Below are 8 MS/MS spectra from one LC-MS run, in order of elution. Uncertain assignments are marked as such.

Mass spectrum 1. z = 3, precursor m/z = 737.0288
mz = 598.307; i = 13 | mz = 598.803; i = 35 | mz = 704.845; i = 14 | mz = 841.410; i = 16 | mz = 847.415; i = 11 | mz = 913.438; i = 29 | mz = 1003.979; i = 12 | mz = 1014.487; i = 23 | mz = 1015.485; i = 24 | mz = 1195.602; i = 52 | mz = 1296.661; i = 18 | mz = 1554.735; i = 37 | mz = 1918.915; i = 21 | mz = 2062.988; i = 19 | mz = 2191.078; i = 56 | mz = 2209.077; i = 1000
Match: TVSRAPGDETPEKADHGGISGK 0.90
Explained peaks:
- 598.307: y12^2+
- 704.845: y14-17^2+
- 841.410: y9
- 913.438: b9
- 1014.487: b10
- 1015.485: b10 M+1
- 1195.602: y12
- 1296.661: y13
- 1554.735: b15
- 1918.915: b19
- 2062.988: b21
- 2209.077: p

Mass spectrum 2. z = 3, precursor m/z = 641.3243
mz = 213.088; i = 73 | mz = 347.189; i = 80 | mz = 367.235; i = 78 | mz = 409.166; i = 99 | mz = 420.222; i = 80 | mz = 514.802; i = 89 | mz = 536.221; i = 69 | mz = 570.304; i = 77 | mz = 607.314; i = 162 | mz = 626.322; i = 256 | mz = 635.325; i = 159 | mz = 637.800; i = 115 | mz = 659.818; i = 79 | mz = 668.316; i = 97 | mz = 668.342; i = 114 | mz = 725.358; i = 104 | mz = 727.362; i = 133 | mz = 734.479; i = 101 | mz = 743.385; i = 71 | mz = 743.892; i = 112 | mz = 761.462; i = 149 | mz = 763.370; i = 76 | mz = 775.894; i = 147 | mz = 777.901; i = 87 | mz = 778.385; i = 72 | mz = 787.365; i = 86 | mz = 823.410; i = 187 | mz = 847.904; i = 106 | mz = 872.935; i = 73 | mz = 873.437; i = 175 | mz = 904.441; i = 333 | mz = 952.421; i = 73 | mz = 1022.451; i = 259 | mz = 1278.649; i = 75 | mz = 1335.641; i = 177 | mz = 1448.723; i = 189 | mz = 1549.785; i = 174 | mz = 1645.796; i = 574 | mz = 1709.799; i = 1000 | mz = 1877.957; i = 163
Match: IVC[Carbamidomethyl]TIGPKTESEEM[Oxidation]LAK 0.90
Explained peaks:
- 607.314: y5
- 626.322: b6-18
- 635.325: p-18^3+
- 659.818: y12-17^2+
- 668.316: y12^2+
- 787.365: b14-18^2+
- 952.421: y8
- 1278.649: y11
- 1335.641: y12
- 1448.723: y13
- 1549.785: y14
- 1645.796: y15-64
- 1709.799: y15

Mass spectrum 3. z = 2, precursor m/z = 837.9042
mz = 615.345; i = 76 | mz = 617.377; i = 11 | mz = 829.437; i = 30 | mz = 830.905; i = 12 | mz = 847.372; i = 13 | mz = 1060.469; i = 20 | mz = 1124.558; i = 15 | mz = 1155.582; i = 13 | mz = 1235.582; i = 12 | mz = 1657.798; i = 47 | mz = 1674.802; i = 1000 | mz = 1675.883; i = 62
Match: SERFPNDVDPIETR 0.60
Explained peaks:
- 615.345: y5
- 829.437: y7
- 1060.469: b9
- 1155.582: y10
- 1674.802: p

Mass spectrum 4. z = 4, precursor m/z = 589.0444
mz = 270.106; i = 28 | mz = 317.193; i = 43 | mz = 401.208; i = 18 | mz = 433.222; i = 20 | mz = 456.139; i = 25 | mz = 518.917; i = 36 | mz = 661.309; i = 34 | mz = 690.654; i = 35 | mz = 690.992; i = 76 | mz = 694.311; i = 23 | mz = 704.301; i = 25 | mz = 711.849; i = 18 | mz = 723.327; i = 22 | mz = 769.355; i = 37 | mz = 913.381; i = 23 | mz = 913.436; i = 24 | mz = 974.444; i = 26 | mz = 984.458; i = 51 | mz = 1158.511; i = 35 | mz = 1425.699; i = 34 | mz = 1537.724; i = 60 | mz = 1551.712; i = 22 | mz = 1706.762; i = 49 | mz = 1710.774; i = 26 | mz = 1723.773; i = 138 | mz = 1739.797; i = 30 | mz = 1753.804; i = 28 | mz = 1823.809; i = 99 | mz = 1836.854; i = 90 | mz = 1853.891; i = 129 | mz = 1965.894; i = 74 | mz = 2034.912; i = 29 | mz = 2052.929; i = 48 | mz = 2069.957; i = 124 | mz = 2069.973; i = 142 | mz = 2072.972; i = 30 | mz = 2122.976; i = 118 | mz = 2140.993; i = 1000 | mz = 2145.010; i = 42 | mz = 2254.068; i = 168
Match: VIASELGEERFSQGRFDDAAR 0.90
Explained peaks:
- 317.193: y3
- 518.917: y13^3+
- 690.654: y18^3+
- 690.992: y18^3+ M+1
- 694.311: y6
- 769.355: y13-17^2+
- 1425.699: y12
- 1537.724: y13-17
- 1723.773: y15-17
- 1836.854: y16-17
- 1853.891: y16
- 1965.894: y17-17
- 2052.929: y18-17
- 2069.957: y18
- 2122.976: y19-18
- 2140.993: y19
- 2254.068: y20

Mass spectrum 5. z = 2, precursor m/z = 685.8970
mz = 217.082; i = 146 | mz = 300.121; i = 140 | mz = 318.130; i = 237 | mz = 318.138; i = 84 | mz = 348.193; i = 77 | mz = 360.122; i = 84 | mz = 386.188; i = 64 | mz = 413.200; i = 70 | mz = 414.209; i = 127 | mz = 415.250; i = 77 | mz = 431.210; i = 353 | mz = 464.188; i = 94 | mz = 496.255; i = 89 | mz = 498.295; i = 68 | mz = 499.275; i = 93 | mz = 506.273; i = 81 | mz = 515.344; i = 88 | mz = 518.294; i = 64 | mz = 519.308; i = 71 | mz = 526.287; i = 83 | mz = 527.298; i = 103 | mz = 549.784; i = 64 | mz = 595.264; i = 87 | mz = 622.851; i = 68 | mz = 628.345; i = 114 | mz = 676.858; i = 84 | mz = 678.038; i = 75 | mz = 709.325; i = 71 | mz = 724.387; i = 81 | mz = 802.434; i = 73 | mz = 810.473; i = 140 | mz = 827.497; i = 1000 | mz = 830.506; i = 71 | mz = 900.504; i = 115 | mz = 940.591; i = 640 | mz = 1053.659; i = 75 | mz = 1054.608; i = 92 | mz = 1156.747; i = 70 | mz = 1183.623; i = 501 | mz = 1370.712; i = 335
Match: SETLLPLVGDKAK 0.90
Explained peaks:
- 217.082: b2
- 300.121: b3-18
- 318.130: b3
- 413.200: b4-18
- 431.210: b4
- 518.294: y5
- 526.287: b5-18
- 810.473: y8-17
- 827.497: y8
- 940.591: y9
- 1053.659: y10

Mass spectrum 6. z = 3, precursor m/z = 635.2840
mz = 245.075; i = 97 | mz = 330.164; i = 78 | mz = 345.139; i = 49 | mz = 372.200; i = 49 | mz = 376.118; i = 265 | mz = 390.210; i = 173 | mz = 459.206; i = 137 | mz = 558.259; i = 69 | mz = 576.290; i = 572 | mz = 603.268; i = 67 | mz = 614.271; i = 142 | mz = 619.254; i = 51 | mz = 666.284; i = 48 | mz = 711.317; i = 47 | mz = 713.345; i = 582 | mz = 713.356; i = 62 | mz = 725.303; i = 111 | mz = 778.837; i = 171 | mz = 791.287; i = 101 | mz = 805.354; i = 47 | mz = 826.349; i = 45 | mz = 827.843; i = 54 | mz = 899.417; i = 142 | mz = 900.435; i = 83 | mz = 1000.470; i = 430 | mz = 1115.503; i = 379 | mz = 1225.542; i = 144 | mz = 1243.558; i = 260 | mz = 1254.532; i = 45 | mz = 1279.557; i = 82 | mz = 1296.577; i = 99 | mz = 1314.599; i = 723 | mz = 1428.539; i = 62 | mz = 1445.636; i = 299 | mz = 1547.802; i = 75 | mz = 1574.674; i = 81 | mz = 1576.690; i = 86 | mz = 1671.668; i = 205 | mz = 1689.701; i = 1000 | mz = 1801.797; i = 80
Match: TLDEMAQDTWHWQSR 0.99
Explained peaks:
- 245.075: internal DE
- 330.164: b3
- 345.139: internal QDT
- 372.200: y3-18
- 376.118: internal DEM
- 390.210: y3
- 459.206: b4
- 558.259: y8^2+
- 576.290: y4
- 713.345: y5
- 778.837: y12-18^2+
- 899.417: y6
- 1000.470: y7
- 1115.503: y8
- 1225.542: y9-18
- 1243.558: y9
- 1296.577: y10-18
- 1314.599: y10
- 1445.636: y11
- 1574.674: y12
- 1671.668: y13-18
- 1689.701: y13

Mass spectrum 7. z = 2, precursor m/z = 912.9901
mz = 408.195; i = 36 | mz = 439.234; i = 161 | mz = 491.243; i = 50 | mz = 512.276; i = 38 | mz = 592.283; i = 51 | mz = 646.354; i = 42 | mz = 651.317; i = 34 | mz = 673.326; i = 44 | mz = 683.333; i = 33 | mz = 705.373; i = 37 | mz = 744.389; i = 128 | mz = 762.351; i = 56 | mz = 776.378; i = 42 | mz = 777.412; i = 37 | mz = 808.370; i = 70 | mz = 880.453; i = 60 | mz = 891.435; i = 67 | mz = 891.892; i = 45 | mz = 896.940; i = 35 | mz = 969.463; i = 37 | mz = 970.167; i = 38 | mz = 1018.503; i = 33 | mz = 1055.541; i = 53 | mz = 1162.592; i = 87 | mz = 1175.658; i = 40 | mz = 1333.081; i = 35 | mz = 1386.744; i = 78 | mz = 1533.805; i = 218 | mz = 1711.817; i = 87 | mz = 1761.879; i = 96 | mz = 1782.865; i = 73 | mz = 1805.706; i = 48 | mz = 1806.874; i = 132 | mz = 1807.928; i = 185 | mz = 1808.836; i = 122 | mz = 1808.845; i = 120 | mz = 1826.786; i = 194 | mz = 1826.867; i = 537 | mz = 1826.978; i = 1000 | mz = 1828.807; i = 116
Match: KYFPDATILALTTNEK 0.90
Explained peaks:
- 439.234: b3
- 491.243: y4
- 592.283: y5
- 651.317: b5
- 705.373: y6
- 1386.744: y13
- 1533.805: y14

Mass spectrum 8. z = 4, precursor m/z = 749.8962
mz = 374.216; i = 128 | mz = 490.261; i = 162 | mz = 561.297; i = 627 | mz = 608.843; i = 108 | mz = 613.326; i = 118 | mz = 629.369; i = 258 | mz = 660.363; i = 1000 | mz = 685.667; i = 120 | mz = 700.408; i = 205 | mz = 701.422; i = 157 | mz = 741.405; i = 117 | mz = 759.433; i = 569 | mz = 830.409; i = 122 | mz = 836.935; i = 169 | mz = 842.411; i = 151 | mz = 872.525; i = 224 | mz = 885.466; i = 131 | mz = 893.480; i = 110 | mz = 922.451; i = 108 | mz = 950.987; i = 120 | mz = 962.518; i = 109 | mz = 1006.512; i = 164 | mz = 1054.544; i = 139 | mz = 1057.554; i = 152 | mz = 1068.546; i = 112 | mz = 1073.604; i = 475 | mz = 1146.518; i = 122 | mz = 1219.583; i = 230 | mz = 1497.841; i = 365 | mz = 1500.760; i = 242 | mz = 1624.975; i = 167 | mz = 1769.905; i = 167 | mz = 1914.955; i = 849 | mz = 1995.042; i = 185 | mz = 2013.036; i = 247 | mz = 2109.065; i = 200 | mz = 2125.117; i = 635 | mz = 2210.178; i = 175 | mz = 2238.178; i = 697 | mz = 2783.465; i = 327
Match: ITEAVC[Carbamidomethyl]RGAVETAEKLDAPLIVVATQGGK 0.90
Explained peaks:
- 490.261: y5
- 561.297: y6
- 660.363: y7
- 759.433: y8
- 830.409: b7
- 872.525: y9
- 922.451: b17^2+
- 1006.512: b19^2+
- 1054.544: b20-17^2+
- 1057.554: b10
- 1914.955: b18
- 2125.117: b20
- 2210.178: a21
- 2238.178: b21

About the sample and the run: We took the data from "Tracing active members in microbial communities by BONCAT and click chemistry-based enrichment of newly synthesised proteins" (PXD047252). Species listed for the study: Saccharomyces cerevisiae and Escherichia coli str. K-12 substr. W3110. Experimental condition: extract: newly synthesised protein eluate (amino acid-blocked streptavidin beads). Digestion: trypsin. Mass spectrometer: Bruker Daltonics timsTOF series.